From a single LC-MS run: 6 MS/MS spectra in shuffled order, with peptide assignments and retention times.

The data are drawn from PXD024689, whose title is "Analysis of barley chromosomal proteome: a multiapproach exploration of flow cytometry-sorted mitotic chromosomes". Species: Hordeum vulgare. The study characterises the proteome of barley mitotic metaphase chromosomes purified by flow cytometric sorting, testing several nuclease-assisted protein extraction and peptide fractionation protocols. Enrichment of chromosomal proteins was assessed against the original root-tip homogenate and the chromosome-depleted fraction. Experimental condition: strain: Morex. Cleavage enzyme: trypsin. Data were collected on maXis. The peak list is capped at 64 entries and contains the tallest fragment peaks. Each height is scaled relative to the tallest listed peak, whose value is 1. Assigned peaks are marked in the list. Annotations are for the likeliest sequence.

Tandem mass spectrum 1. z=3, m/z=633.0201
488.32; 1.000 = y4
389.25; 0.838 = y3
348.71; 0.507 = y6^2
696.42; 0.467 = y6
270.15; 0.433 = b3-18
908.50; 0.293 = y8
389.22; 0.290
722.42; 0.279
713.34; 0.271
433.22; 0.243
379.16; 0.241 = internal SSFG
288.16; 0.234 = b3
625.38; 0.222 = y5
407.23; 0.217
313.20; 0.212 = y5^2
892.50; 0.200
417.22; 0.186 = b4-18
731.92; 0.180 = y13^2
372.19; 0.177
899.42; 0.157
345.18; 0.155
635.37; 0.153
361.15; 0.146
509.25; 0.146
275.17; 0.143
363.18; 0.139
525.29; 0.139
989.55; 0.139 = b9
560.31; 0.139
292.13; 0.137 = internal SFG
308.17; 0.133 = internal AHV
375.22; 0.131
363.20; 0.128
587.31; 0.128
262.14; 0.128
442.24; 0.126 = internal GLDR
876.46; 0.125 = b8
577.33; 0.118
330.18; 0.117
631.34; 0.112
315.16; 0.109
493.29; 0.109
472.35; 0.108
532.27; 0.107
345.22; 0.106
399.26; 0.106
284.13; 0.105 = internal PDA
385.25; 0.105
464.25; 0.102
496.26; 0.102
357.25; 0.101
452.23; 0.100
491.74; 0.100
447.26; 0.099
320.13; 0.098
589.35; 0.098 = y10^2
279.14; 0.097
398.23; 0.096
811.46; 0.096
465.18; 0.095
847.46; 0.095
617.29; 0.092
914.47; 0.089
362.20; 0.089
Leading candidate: LSSFGLDRIPDAHVLTR, confident, 99%
Eluted at 45.5 min

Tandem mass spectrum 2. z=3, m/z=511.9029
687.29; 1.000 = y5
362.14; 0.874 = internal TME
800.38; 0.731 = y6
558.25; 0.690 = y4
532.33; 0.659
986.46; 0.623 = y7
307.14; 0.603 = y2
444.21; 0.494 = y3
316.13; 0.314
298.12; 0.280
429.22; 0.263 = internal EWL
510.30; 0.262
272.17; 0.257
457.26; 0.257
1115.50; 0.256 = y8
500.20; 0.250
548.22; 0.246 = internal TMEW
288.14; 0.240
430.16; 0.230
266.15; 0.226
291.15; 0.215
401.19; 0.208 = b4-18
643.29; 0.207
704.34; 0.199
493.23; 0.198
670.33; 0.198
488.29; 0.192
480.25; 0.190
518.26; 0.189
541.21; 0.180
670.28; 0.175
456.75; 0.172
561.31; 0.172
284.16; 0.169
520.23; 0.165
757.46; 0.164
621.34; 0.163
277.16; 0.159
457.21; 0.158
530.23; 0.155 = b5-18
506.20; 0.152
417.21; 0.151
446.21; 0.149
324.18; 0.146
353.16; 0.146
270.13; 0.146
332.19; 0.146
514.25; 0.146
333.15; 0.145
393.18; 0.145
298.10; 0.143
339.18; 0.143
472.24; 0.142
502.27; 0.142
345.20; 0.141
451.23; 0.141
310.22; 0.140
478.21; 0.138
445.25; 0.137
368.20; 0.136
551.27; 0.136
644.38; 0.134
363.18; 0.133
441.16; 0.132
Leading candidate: SVTMEWLENHC(cam)K, confident, 99%
Eluted at 36.9 min

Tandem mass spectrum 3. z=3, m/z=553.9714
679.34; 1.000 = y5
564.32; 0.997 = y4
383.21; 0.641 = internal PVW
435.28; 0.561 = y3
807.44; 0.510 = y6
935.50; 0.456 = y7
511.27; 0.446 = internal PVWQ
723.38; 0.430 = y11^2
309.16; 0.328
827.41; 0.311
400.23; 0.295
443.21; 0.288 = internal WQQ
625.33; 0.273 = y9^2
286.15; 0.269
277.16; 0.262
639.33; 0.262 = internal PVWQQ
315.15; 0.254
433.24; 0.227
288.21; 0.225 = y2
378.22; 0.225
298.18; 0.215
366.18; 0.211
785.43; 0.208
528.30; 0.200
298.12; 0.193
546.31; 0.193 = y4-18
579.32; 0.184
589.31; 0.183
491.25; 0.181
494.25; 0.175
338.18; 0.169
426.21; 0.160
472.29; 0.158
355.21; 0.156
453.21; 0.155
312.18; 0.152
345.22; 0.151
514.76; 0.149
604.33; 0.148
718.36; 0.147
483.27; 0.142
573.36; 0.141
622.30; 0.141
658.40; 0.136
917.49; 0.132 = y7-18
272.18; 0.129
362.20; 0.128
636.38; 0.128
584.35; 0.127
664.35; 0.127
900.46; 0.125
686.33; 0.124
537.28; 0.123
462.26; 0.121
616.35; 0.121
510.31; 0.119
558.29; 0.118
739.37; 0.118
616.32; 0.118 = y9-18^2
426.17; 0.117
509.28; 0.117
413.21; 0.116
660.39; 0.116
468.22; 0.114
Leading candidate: TLPVWQQKDEFLR, confident, 99%
Eluted at 44.9 min

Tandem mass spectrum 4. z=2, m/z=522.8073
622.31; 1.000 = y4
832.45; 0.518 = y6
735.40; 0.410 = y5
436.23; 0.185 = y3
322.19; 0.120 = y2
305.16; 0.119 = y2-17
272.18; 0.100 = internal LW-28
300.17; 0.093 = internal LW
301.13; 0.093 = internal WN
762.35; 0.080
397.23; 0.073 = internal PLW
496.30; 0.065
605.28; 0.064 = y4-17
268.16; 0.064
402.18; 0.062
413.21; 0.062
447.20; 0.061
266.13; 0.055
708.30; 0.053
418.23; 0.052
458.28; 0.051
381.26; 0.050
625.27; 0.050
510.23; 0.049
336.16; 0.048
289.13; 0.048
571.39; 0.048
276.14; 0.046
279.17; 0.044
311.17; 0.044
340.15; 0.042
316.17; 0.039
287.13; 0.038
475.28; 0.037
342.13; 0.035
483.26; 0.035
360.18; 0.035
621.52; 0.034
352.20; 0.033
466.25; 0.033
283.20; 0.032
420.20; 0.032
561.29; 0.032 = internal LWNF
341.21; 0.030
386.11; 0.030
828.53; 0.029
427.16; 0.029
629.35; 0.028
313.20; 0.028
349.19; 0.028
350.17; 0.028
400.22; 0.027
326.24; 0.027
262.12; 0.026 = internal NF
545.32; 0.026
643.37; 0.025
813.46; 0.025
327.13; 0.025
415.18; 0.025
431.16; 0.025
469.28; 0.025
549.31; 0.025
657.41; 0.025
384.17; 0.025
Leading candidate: VIPLWNFR, confident, 99%
Eluted at 53.8 min

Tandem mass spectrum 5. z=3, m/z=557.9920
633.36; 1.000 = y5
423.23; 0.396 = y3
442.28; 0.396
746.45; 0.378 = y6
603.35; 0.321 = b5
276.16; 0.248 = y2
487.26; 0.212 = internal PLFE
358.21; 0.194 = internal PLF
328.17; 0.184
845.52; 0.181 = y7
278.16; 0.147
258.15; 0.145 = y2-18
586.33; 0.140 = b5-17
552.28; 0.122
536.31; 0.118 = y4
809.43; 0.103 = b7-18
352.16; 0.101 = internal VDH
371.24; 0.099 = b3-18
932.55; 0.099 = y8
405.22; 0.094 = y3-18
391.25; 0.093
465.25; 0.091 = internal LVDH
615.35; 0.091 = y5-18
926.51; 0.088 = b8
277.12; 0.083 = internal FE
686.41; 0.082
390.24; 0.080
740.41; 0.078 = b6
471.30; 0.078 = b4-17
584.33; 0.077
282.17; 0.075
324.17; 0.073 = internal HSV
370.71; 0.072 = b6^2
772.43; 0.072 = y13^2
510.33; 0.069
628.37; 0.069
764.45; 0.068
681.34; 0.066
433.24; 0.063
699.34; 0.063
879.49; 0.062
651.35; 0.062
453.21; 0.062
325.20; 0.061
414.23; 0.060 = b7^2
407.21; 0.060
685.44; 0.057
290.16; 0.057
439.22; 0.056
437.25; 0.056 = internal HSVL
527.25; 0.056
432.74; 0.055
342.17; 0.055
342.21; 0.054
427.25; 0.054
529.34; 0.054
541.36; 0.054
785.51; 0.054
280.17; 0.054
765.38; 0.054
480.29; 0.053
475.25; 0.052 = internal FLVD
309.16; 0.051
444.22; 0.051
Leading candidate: KFLVDHSVLPLFEK, confident, 99%
Eluted at 49.8 min

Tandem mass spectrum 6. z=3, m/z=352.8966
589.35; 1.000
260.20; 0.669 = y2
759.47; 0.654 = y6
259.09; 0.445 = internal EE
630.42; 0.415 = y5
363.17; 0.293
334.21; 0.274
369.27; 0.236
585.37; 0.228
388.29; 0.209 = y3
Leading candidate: LALEEIKLK, confident, 99%
Eluted at 37.8 min